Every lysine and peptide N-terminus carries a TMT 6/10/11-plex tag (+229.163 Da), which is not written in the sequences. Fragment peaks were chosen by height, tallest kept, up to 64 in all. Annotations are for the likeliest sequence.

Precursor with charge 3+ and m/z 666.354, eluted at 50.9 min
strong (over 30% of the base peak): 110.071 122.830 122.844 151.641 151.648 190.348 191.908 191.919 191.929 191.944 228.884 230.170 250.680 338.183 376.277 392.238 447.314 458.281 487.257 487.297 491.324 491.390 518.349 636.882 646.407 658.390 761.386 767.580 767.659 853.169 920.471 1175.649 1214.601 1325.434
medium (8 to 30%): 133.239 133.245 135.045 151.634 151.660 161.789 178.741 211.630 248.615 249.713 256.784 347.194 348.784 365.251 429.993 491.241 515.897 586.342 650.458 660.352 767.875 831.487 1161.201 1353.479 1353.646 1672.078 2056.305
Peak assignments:
imm H	110.071
intact tag	230.170
y(1)	376.277
y(5)^2	392.238
y(2)	447.314
b(2)	458.281
y(3)	518.349
b(3)	586.342
y(4)	646.407
prec-H2O^3	660.352
y(12)-H2O^2	761.386
b(9)	1214.601
Best candidate: IDQINNDGDHQAAK, probability 99%
Calculated mass: 1996.0380 Da
Intensity explained: 28%
Cleavages seen: 7 of 13
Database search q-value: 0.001
From protein: Septation ring formation regulator EzrA (ezrA, A0AAX0K4W2)
Residues: 182-195
Species: Lacticaseibacillus rhamnosus
Measured neutral mass: 1996.040 Da

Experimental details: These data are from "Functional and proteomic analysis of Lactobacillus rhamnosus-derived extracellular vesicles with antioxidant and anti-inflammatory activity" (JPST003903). This sample is of Lacticaseibacillus rhamnosus origin. The sample: strain: BS-Pro-8 (KCTC 15876BP); material: bacterial vesicles (extracellular vesicles and cell-derived vesicles, pooled); method: TMT 6-plex, nano-LC C18, Orbitrap Exploris 480; tmt channels: extracellular vesicles and cell-derived vesicles. Protein cleavage by trypsin. Fragmentation = HCD.